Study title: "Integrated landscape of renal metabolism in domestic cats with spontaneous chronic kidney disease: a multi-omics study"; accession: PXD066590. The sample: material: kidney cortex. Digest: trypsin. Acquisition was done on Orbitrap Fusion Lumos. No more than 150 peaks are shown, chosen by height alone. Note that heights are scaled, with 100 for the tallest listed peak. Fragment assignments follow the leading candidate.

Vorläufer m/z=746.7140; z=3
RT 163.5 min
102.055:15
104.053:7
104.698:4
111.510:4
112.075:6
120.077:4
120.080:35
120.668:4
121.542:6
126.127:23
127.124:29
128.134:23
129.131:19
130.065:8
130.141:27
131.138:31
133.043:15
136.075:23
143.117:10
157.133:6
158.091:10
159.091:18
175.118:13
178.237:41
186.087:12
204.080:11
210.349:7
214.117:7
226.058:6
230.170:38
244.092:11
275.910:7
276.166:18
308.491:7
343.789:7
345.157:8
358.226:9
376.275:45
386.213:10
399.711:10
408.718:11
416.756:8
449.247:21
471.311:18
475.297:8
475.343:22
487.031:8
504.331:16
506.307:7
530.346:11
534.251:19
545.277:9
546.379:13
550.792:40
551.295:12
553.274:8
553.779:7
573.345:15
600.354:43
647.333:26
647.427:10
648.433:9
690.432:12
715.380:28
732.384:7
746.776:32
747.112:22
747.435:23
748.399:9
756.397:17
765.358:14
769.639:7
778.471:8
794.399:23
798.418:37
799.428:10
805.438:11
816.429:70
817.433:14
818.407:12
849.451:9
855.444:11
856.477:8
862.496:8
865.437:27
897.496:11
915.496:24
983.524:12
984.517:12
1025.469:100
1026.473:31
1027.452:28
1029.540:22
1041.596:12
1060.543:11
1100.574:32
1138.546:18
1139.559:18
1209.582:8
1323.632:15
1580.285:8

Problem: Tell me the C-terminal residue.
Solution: Arginine, symbol R.

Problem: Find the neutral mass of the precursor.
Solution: Result 2237.120 Da; calc: (m/z − 1.00728) × 3.

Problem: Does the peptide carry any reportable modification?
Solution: Yes, the peptide carries a TMT 6/10/11-plex tag on the N-terminus and carbamidomethylation on C10.

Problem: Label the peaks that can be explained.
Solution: 102.055 = imm. E; 120.080 = imm. F; 126.127 = tag reporter; 127.124 = tag reporter; 128.134 = tag reporter; 129.131 = tag reporter; 130.141 = tag reporter; 131.138 = tag reporter; 133.043 = imm. C(cam); 158.091 = y1-NH3+; 175.118 = y1+; 186.087 = internal NA; 214.117 = internal VN; 230.170 = cleaved tag; 276.166 = y2+; 345.157 = internal AIC[Carbamidomethyl]; 358.226 = b1+; 471.311 = b2+; 534.251 = y4+; 600.354 = b3+; 647.333 = y5+; 715.380 = b4+; 794.399 = y6+; 798.418 = b5-H2O+; 799.428 = b5-H2O+ M+1; 816.429 = b5+; 817.433 = b5+ M+1; 865.437 = y7+; 915.496 = b6+; 1025.469 = y8+; 1026.473 = y8+ M+1; 1029.540 = b7+; 1100.574 = b8+; 1138.546 = y9+; 1139.559 = y9+ M+1; 1209.582 = y10+; 1323.632 = y11+

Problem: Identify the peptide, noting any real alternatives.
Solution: [TMT6plex]-QIEDTVNAIC[Carbamidomethyl]AFLEETR 99%